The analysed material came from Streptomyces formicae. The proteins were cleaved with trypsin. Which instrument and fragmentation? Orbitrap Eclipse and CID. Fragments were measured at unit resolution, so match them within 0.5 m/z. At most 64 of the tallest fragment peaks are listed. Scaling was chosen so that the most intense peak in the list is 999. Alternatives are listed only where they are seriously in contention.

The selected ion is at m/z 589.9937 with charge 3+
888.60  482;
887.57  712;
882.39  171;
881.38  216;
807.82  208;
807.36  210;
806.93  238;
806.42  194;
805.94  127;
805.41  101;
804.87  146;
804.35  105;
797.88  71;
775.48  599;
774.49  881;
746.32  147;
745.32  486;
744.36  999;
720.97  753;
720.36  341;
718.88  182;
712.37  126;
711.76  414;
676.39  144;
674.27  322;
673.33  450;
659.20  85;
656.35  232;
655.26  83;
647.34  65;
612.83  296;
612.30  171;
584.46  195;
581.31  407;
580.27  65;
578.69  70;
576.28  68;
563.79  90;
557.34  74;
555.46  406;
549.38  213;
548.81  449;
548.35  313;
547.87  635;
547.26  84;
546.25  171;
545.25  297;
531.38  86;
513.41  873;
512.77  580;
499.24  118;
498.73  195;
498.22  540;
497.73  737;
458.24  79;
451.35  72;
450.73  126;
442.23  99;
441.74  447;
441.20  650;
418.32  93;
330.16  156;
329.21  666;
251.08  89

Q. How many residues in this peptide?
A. Peptide length = 14 residues.

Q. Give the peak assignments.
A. 329.21 is y3 | 458.24 is y4 | 545.25 is y5 | 673.33 is y6 | 744.36 is y7 | 881.38 is y8 | 441.20 is y8(2+) | 497.73 is y9(2+) | 418.32 is b1 | 531.38 is b2 | 774.49 is b5 | 887.57 is b6 | 512.77 is b7(2+) | 548.35 is b8(2+) | 612.83 is b9(2+) | 720.36 is b11(2+) | 797.88 is b13(2+) | 656.35 is y6-NH3 or b10(2+) | 745.32 is y7 iso1 | 888.60 is b6 iso1

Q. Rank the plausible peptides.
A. [TMTpro]-LLGGEIHAQSEPGR (confident)

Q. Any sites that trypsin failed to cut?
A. Missed cleavages: none.

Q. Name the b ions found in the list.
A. b1, b2, b5, b6, b7, b8, b9, b11 and b13.

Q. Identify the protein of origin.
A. Circadian input-output histidine kinase CikA (KY5_5876, A0A291QHD3), residues 1584 to 1597.